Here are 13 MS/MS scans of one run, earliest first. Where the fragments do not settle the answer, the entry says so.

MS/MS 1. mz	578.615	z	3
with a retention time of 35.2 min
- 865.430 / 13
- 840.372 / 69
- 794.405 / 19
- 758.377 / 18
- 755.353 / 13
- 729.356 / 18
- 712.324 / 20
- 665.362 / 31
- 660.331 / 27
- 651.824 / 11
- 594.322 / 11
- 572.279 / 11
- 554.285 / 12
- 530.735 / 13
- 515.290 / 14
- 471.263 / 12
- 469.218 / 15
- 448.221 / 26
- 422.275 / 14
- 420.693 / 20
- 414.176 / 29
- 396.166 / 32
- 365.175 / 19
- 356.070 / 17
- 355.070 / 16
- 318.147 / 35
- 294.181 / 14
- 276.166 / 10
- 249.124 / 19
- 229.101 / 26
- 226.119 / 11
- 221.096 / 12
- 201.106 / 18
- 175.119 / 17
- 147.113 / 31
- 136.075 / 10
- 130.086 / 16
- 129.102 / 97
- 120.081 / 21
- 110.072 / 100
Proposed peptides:
1. EFHPDKNAEAGDKFK isolated at M+1: 99%
Chemical formula: C77H113N21O25; Calculated monoisotopic mass: 1731.8216 Da; From protein: Uncharacterized protein (DPMN_175636, A0A9D4IHF7); Order taken from the database: E1-H3, P4-D5, K6-N7, G11-D12
Fragment annotation: 110.072 = imm. H, 120.081 = imm. F, 129.102 = y1-H2O, 130.086 = y1-NH3, 147.113 = y1, 249.124 = a2, 294.181 = y2, 396.166 = b3-H2O, 414.176 = b3, 422.275 = y3, 448.221 = int. GDKF, 554.285 = y10++, 572.279 = precursor-H2O+++, 594.322 = y5, 651.824 = y12-NH3++, 660.331 = y12++, 665.362 = y6, 794.405 = y7, 865.430 = y8

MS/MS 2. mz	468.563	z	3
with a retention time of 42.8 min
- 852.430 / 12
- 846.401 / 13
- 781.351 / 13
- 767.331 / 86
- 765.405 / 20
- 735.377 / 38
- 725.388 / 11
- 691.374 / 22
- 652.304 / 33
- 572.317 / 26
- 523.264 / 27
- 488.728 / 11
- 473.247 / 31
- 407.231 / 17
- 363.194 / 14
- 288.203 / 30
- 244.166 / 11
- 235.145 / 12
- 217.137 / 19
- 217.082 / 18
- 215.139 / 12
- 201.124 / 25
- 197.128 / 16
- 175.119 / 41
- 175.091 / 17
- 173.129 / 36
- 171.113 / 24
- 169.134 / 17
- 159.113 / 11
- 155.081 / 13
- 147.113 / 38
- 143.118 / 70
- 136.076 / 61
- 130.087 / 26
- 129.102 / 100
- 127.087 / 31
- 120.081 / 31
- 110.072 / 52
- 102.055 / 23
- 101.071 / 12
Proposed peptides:
1. VSEAYSPQHDIR isolated at M+2: 55%
2. MDQHLQYFPPK: 5%
The fragments do not clearly separate these candidates.
Fragment annotation (best match): 101.071 = imm. Q, 102.055 = imm. E, 110.072 = imm. H, 136.076 = imm. Y, 159.113 = a2, 175.119 = y1, 288.203 = y2, 523.264 = y4-NH3, 765.405 = y6, 852.430 = y7

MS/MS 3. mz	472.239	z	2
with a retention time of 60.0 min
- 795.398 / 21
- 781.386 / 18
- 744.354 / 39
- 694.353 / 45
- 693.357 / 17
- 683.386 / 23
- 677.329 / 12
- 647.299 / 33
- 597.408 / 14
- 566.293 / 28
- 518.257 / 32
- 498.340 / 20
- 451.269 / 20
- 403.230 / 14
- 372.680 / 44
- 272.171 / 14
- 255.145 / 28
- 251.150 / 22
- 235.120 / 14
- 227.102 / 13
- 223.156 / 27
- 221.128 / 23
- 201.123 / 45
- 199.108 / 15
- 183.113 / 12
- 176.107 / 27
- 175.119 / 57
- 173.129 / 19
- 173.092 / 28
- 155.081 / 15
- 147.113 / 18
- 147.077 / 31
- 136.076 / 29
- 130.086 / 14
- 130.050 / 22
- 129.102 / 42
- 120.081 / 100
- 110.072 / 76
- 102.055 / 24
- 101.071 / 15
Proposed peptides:
1. FTQDYIR isolated at M+1: 99%
Chemical formula: C43H63N11O13; Calculated monoisotopic mass: 941.4607 Da; Order taken from the database: Y5-I6
Fragment annotation: 101.071 = imm. Q, 120.081 = imm. F, 136.076 = imm. Y, 175.119 = y1, 221.128 = a2, 451.269 = y3, 566.293 = y4, 677.329 = y5-NH3, 694.353 = y5, 795.398 = y6

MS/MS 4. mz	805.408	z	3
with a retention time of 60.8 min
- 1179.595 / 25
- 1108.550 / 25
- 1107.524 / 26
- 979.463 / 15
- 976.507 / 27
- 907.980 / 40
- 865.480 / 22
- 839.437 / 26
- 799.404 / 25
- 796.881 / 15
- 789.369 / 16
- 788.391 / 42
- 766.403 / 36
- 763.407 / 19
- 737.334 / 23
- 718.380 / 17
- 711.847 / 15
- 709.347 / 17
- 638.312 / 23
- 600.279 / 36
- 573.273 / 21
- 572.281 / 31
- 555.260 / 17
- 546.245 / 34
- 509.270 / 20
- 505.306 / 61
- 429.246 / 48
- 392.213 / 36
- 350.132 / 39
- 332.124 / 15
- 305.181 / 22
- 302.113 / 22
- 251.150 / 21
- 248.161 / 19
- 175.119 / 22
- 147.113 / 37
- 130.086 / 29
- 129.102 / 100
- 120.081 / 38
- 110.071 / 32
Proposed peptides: no confident match

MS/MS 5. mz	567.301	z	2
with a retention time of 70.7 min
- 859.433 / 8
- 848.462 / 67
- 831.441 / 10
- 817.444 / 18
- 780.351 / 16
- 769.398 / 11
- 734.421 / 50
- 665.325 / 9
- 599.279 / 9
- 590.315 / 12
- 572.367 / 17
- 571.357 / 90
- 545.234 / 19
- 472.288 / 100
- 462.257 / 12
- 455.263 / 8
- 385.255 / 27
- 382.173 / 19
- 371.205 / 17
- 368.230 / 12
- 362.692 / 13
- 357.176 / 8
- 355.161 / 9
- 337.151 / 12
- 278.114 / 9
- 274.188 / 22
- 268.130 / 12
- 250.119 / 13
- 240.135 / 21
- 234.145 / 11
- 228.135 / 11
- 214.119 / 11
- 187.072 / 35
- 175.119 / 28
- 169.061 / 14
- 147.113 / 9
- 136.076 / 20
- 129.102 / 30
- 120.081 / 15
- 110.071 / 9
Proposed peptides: no confident match

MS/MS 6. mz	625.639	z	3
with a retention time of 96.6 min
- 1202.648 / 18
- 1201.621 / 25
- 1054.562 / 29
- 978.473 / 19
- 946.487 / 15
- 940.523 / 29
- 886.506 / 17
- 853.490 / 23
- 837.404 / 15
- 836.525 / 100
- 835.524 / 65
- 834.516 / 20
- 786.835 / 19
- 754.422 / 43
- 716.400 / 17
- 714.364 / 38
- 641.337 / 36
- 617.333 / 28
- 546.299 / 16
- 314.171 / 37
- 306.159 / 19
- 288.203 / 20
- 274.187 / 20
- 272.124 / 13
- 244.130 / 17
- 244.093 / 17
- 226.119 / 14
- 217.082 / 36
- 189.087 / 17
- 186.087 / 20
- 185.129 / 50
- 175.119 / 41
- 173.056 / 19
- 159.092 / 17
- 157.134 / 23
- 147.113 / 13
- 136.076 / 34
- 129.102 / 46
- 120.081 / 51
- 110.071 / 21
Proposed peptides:
1. DGVSEGQFNSVLSHELR isolated at M+1: 99%
Chemical formula: C79H124N24O29; Calculated monoisotopic mass: 1872.8966 Da; Order taken from the database: D1-G2, S4-Q7, S13-E15
Fragment annotation: 110.071 = imm. H, 120.081 = imm. F, 173.056 = b2, 175.119 = y1, 244.130 = a3, 272.124 = b3, 288.203 = y2, 641.337 = y5, 754.422 = y6, 853.490 = y7, 940.523 = y8, 1054.562 = y9, 1201.621 = y10

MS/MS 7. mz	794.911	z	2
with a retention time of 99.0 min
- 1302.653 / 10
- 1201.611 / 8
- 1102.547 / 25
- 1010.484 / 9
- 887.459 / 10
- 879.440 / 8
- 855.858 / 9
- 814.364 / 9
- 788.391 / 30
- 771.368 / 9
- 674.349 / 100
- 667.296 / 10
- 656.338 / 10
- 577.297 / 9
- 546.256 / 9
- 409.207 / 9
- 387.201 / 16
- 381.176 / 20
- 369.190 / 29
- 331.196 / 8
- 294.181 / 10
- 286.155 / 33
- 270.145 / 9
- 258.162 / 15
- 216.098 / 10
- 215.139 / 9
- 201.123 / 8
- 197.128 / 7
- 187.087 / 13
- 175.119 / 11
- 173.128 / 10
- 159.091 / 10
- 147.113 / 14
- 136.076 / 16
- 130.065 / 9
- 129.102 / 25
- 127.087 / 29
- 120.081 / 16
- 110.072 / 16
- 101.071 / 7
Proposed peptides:
1. VWTVSQVNPPADFK isolated at M+1: 99%
Chemical formula: C74H110N18O21; Calculated monoisotopic mass: 1586.8093 Da; From protein: Chloride intracellular channel (DPMN_043868, A0A9D4D3I0); Order taken from the database: V1-W2, S5-Q6, P10-A11
Fragment annotation: 101.071 = imm. Q, 120.081 = imm. F, 129.102 = y1-H2O, 147.113 = y1, 159.091 = imm. W, 173.128 = int. TV-CO, 201.123 = int. TV, 216.098 = int. SQ, 258.162 = a2, 286.155 = b2, 294.181 = y2, 369.190 = b3-H2O, 381.176 = int. PPAD, 387.201 = b3, 409.207 = y3, 577.297 = y5, 656.338 = y6-H2O, 674.349 = y6, 771.368 = y7-NH3, 788.391 = y7, 887.459 = y8, 1102.547 = y10, 1201.611 = y11, 1302.653 = y12

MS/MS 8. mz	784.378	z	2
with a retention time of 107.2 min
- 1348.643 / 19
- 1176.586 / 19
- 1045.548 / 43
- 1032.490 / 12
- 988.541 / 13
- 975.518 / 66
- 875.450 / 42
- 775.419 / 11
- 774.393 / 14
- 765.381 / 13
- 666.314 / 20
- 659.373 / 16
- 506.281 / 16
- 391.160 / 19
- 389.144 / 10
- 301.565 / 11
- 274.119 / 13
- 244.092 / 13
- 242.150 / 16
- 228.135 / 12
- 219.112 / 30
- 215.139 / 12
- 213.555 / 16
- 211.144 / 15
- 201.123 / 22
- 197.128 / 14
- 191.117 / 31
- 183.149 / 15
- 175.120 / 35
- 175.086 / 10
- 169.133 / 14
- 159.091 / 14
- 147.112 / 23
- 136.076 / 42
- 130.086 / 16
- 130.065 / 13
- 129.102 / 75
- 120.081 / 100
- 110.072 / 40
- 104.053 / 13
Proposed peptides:
1. FAGDMGLTDEEIIR isolated at M+1: 99%
Chemical formula: C67H107N17O24S; Calculated monoisotopic mass: 1565.7396 Da; Order taken from the database: F1-A2, G3-D4, E10-I13
Fragment annotation: 104.053 = imm. M, 120.081 = imm. F, 175.120 = y1, 191.117 = a2, 197.128 = int. LT-H2O, 215.139 = int. LT, 219.112 = b2, 244.092 = int. AGD, 391.160 = b4, 659.373 = y5, 666.314 = y12-NH3++, 774.393 = y6, 875.450 = y7, 988.541 = y8, 1045.548 = y9, 1176.586 = y10, 1348.643 = y12

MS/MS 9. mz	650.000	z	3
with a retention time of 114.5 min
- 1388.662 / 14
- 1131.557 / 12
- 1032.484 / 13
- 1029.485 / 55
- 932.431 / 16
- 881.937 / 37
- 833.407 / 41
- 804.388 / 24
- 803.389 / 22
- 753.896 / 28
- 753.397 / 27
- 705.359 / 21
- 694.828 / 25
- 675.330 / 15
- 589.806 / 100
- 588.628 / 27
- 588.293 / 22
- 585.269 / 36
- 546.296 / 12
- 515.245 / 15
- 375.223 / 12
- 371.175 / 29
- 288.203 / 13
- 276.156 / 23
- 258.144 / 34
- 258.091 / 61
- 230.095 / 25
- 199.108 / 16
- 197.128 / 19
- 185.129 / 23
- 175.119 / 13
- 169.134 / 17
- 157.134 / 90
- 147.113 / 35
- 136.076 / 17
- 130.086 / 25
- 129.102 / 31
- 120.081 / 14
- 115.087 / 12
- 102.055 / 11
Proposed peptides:
1. ALPC[Carbamidomethyl]LVDIRFEEEVEK isolated at M+1: 90%
Chemical formula: C86H139N21O28S; Calculated monoisotopic mass: 1945.9819 Da; From protein: Hydroxysteroid dehydrogenase-like protein 2 (DPMN_081157, A0A9D3Y5V6); Order taken from the database: A1-L2, L5-D7, I8-E13
Fragment annotation: 102.055 = imm. E, 120.081 = imm. F, 129.102 = y1-H2O, 130.086 = y1-NH3, 147.113 = y1, 157.134 = a2, 185.129 = b2, 230.095 = int. PC[Carbamidomethyl]-CO, 258.091 = int. PC[Carbamidomethyl], 258.144 = y2-H2O, 276.156 = y2, 371.175 = int. LPC[Carbamidomethyl], 375.223 = y3, 585.269 = int. PC[Carbamidomethyl]LVD, 588.293 = y14+++, 588.628 = y14+++ iso1, 589.806 = y9++, 753.397 = y12++, 753.896 = y12++ iso1, 833.407 = y13++, 881.937 = y14++

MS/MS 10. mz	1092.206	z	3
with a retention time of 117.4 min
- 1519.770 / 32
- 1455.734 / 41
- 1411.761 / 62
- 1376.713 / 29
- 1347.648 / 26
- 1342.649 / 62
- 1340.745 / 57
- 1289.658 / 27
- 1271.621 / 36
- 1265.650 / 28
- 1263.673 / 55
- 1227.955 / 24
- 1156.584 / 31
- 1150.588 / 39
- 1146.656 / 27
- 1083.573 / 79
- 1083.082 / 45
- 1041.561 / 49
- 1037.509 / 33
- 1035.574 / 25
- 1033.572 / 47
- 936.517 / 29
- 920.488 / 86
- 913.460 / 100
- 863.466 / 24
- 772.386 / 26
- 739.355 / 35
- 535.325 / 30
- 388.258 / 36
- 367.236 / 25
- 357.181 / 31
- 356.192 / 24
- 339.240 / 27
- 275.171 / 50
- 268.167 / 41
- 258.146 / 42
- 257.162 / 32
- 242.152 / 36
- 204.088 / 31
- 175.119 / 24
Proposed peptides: none found

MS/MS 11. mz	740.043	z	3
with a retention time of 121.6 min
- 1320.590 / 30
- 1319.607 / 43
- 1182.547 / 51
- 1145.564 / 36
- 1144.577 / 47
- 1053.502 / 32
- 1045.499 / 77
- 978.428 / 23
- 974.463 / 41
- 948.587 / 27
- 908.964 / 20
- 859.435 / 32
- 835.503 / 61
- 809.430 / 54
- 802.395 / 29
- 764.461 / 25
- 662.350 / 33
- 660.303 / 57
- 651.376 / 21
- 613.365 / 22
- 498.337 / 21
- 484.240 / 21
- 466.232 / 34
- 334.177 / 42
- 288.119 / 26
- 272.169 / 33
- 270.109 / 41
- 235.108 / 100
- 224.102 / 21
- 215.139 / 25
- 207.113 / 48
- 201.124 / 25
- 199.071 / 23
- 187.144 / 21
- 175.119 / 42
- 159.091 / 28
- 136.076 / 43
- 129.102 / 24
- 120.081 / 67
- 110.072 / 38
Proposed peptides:
1. ESALTLGLIHEEDFPVQYR isolated at M+1: 99%
Chemical formula: C100H153N25O32; Calculated monoisotopic mass: 2216.1113 Da; From protein: S1 motif domain-containing protein (DPMN_137923, A0A9D4G6N8); Order taken from the database: E1-A3, T5-I9, E12-D13, F14-Y18
Fragment annotation: 110.072 = imm. H, 120.081 = imm. F, 136.076 = imm. Y, 175.119 = y1, 187.144 = int. LT-CO, 199.071 = b2-H2O, 215.139 = int. LT, 270.109 = b3-H2O, 288.119 = b3, 484.240 = b5-H2O, 660.303 = y10++, 809.430 = y6, 908.964 = y15++, 1053.502 = y8, 1182.547 = y9, 1319.607 = y10

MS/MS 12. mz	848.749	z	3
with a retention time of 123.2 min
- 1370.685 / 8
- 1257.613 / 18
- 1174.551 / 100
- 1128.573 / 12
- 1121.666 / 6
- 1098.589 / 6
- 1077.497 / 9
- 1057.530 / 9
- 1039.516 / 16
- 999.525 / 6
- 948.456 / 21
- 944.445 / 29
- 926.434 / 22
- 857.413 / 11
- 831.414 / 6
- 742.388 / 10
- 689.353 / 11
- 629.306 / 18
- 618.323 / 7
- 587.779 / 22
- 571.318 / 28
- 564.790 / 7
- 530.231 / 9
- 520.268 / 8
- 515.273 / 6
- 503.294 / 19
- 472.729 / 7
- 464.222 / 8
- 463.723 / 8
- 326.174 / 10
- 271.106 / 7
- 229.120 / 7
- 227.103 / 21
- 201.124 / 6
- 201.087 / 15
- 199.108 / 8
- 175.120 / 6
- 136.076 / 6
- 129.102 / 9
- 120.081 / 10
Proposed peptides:
1. TGAHYVIDSIAELPEVC[Carbamidomethyl]AD[Methyl]INSR: 65%
2. TGAHYVIDSIAELPEVC[Carbamidomethyl]ADINSR[Methyl]: 20%
Same sequence; the site is what is uncertain.
Fragment annotation (best match): 136.076 = imm. Y, 175.120 = y1, 199.108 = int. PE-CO, 201.087 = int. AE, 201.124 = int. SI, 227.103 = int. PE, 229.120 = int. ID, 463.723 = b9-H2O++, 464.222 = b9-H2O++ iso1, 472.729 = b9++, 520.268 = b10-H2O++, 530.231 = b5, 564.790 = b11++, 587.779 = y10++, 618.323 = y5, 629.306 = b6, 689.353 = y6, 742.388 = b7, 857.413 = b8, 926.434 = b9-H2O, 944.445 = b9, 948.456 = y8, 1039.516 = b10-H2O, 1057.530 = b10, 1077.497 = y9, 1128.573 = b11, 1174.551 = y10, 1257.613 = b12, 1370.685 = b13

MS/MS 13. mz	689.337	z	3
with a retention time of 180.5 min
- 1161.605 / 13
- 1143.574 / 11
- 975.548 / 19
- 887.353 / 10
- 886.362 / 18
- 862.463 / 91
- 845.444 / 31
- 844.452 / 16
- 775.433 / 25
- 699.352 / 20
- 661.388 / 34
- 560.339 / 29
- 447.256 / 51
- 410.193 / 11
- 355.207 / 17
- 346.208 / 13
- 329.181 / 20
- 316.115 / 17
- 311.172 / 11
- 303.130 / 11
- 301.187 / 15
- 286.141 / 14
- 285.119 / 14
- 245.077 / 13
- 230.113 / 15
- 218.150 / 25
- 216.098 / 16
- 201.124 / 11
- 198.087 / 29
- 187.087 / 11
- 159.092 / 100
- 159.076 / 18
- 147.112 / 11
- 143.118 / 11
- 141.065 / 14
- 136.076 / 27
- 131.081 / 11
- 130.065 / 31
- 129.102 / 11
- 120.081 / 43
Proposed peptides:
1. GTGLDEAMEWLSNTLTQAK isolated at M+1: 99%
Chemical formula: C88H141N23O32S; Calculated monoisotopic mass: 2063.9834 Da; From protein: ADP-ribosylation factor-like protein 1 (DPMN_009550, A0A9D4S059); Order taken from the database: G1-T2, D5-W10
Fragment annotation: 129.102 = y1-H2O, 131.081 = a2, 141.065 = b2-H2O, 147.112 = y1, 159.076 = b2, 159.092 = imm. W, 198.087 = b3-H2O, 201.124 = y2-NH3, 216.098 = b3, 218.150 = y2, 230.113 = int. TQ, 245.077 = int. DE, 285.119 = int. SNT-H2O, 286.141 = int. GLD, 301.187 = a4, 303.130 = int. SNT, 311.172 = b4-H2O, 316.115 = int. DEA, 329.181 = b4, 346.208 = y3, 447.256 = y4, 560.339 = y5, 661.388 = y6, 775.433 = y7, 844.452 = y8-H2O, 845.444 = y8-NH3, 862.463 = y8, 886.362 = b9-H2O, 975.548 = y9

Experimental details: The biological material was derived from Dreissena rostriformis bugensis. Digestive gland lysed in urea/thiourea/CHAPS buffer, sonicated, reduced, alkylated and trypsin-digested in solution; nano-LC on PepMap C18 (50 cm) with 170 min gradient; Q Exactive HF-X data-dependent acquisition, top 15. Recorded for this sample: material: digestive gland. Digestion: trypsin. Instrument of acquisition: Q Exactive HF-X.